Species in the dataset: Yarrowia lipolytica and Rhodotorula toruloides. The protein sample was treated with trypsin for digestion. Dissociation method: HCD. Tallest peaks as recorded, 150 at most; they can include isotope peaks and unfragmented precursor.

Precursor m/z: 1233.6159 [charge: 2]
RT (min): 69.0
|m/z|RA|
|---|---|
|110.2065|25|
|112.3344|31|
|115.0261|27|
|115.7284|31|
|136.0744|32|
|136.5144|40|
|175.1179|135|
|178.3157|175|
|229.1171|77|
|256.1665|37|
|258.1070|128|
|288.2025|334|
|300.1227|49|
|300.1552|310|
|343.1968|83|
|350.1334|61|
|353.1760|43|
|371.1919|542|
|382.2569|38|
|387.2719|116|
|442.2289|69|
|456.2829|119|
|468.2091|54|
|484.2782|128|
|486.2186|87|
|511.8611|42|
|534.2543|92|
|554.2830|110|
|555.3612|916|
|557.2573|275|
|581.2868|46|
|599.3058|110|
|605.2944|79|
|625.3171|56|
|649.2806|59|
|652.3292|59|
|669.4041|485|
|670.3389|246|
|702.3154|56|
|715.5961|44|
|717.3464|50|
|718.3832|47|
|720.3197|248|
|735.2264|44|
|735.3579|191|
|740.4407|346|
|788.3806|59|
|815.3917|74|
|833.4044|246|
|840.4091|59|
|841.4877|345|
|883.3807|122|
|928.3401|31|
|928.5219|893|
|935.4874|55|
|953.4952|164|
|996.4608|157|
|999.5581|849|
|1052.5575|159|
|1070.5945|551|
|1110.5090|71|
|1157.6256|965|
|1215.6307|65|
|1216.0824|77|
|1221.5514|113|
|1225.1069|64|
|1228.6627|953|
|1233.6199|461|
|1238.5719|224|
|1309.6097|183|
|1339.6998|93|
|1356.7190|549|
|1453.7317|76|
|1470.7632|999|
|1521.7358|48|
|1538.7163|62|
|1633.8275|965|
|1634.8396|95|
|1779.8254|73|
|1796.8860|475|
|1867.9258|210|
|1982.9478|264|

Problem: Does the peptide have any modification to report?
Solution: No, nothing to report.

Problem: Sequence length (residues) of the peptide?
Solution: 24 amino acid residues.

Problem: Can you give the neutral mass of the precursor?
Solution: First m/z − 1.00728, then × 2: 2465.217 Da.

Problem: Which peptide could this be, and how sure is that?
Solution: LDAAIDAYYNQASAASTANPAVLR
Match confidence: secure

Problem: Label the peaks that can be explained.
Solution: 136.0744 -> Imm-Y, 175.1179 -> y1, 229.1171 -> b2, 256.1665 -> internal AAI, 258.1070 -> internal DAA, 288.2025 -> y2, 300.1552 -> b3, 343.1968 -> a4, 350.1334 -> internal DAY, 371.1919 -> b4, 387.2719 -> y3, 456.2829 -> a5, 484.2782 -> b5, 555.3612 -> y5, 581.2868 -> b6-H2O, 599.3058 -> b6, 652.3292 -> b7-H2O, 669.4041 -> y6, 670.3389 -> b7, 740.4407 -> y7, 815.3917 -> b8-H2O, 833.4044 -> b8, 841.4877 -> y8, 928.5219 -> y9, 996.4608 -> b9, 999.5581 -> y10, 1070.5945 -> y11, 1110.5090 -> b10, 1157.6256 -> y12, 1221.5514 -> b11-NH3, 1225.1069 -> precursor-NH3++, 1228.6627 -> y13, 1233.6199 -> precursor++, 1238.5719 -> b11, 1309.6097 -> b12, 1339.6998 -> y14-NH3, 1356.7190 -> y14, 1453.7317 -> y15-NH3, 1470.7632 -> y15, 1538.7163 -> b15, 1633.8275 -> y16, 1634.8396 -> y16 isotope, 1779.8254 -> b18-H2O, 1796.8860 -> y17, 1867.9258 -> y18, 1982.9478 -> y19

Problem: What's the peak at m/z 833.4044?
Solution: The peak at m/z 833.4044 is the ion b8, which here means the first 8 residues (LDAAIDAY), charge 1+.

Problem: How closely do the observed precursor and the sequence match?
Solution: Against the calculated m/z of 1233.6166, the error is -0.6 ppm.

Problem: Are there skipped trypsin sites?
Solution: None.

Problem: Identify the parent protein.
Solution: Defective in cullin neddylation protein (FGENESH: predicted gene_13.166, A0A0K3CPU2, Rhodotorula toruloides), residues 62 to 85.